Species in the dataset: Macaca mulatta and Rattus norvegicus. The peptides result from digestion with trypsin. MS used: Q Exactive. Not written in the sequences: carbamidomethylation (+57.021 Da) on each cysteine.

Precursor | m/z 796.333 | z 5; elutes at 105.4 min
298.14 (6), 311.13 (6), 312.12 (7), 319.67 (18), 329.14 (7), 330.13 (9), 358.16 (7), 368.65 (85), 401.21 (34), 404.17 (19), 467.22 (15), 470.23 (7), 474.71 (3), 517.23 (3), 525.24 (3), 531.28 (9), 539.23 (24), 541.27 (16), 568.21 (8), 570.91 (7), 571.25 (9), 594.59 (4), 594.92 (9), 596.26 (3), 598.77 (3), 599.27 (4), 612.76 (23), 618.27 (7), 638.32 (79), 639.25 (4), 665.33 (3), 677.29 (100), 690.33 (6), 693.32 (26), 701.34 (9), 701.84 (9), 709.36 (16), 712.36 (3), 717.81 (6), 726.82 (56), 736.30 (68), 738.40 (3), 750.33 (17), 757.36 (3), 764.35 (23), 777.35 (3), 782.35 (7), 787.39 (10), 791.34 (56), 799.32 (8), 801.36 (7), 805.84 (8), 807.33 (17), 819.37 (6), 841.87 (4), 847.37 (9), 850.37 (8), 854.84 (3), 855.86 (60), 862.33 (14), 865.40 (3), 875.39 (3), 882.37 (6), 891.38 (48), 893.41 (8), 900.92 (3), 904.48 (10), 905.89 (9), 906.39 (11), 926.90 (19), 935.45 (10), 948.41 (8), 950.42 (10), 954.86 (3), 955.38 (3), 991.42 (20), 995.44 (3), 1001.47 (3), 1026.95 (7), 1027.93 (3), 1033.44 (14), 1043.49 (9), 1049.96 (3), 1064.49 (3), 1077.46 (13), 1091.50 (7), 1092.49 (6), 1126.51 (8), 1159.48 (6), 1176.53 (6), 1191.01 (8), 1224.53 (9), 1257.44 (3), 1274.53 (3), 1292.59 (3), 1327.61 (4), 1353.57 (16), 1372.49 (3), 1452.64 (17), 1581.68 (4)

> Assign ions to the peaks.
401.21  y3
568.21  y4
639.25  y5
736.30  y6
368.65  y6^2
807.33  y7
404.17  y7^2
1033.44  y9
517.23  y9^2
1257.44  y11
1372.49  y12
799.32  y14^2
1274.53  y34^3
690.33  b6
819.37  b7
948.41  b8
474.71  b8^2
1077.46  b9
539.23  b9^2
1224.53  b10
612.76  b10^2
1353.57  b11
677.29  b11^2
1452.64  b12
726.82  b12^2
1581.68  b13
791.34  b13^2
855.86  b14^2
570.91  b14^3
891.38  b15^2
594.59  b15^3
926.90  b16^2
618.27  b16^3
991.42  b17^2
1026.95  b18^2
1191.01  b21^2
470.23  y4-H3PO4
541.27  y5-H3PO4
638.32  y6-H3PO4
319.67  y6-H3PO4^2
709.36  y7-H3PO4
935.45  y9-H3PO4
1159.48  y11-H3PO4
750.33  y14-H3PO4^2
854.84  y15-H2O^2
850.37  y16-H3PO4^2
954.86  y17-NH3^2
1049.96  y20-H3PO4^2
801.36  b7-H2O
717.81  b12-H2O^2
782.35  b13-H2O^2
882.37  b15-H2O^2
298.14  internal AEP
311.13  internal EAQ-H2O
312.12  internal EEA-H2O
329.14  internal EAQ
330.13  internal EEA
358.16  internal EVE
571.25  b14^3 isotope

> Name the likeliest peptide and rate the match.
RPSPHDEEEFEVEEAAEAQAEPKDGS[Phospho]PEAPAS[Phospho]PER
P(correct): 0.99

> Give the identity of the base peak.
m/z 677.29: b11^2, the first 11 residues (RPSPHDEEEFE), charge 2+.

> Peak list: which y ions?
y3, y4, y5, y6, y7, y9, y11, y12, y14 and y34.

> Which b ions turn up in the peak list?
b6, b7, b8, b9, b10, b11, b12, b13, b14, b15, b16, b17, b18 and b21.